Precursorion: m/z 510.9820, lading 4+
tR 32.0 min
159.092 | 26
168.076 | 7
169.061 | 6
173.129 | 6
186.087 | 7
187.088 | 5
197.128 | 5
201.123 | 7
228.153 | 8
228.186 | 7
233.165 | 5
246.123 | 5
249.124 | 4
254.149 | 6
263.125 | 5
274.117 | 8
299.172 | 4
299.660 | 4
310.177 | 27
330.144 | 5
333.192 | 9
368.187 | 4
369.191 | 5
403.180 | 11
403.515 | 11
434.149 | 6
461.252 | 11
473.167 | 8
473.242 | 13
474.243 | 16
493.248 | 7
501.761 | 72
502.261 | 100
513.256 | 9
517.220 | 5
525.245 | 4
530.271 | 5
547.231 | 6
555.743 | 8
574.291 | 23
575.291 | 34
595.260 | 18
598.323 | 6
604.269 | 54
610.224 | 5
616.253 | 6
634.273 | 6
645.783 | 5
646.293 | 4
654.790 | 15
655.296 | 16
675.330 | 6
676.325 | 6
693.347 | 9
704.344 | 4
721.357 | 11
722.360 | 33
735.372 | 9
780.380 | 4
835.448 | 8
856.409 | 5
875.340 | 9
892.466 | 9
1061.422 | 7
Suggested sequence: ISWC[+57.0215]SVTPN[-17.0265]YDHHGAWK, 0.70
Measured neutral mass: 2039.899 Da
Marked peaks:
159.092 immonium W
173.129 a2
201.123 b2
299.660 y5++
333.192 y2
368.187 y6++
369.191 b3-H2O
403.180 y10+++
403.515 y10+++ iso1
434.149 internal SWC[+57.0215]
461.252 y4
473.167 internal PN[-17.0265]YD
547.231 b4
555.743 y9++
595.260 y10-H2O++
604.269 y10++
610.224 internal PN[-17.0265]YDH
616.253 b5-H2O
634.273 b5
645.783 y11-H2O++
654.790 y11++
655.296 y11++ iso1
735.372 y6

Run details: The sample material stems from Equus caballus. Experimental condition: material: seminal plasma. Proteins were cut into peptides with trypsin. Spectra were recorded on Q Exactive HF using HCD fragmentation.